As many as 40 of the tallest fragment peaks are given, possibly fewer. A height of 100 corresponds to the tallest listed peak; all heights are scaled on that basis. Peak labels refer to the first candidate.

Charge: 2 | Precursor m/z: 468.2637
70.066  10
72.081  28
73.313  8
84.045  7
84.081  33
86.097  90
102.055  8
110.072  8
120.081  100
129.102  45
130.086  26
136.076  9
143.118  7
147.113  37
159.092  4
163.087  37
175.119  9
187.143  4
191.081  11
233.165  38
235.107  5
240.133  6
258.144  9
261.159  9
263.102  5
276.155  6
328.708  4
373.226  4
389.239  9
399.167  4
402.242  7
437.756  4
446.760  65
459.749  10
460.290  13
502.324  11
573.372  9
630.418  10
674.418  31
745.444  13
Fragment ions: 84.045 -> imm(E-H2O), 84.081 -> imm(K-NH3), 86.097 -> imm(L/I), 102.055 -> imm(E), 120.081 -> imm(F), 129.102 -> y1-H2O, 130.086 -> y1-NH3, 147.113 -> y1, 163.087 -> a1, 191.081 -> b1, 258.144 -> y2-H2O, 276.155 -> y2, 373.226 -> y6^2, 389.239 -> y3, 459.749 -> parent-NH3^2, 502.324 -> y4, 630.418 -> y5, 745.444 -> y6
Peptide: (carb)-FDKLLEK
ID confidence: 90%
Also possible: -
Formula: C43H70N10O13; Explained intensity: 62%; Bonds covered: 6 of 6; Neutral mass: 934.513 Da; Order not shown by the fragments: none

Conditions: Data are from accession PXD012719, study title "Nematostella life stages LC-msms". The material is from Nematostella vectensis. Proteins were proteolysed with trypsin. MS instrument: Q Exactive | fragmentation: HCD.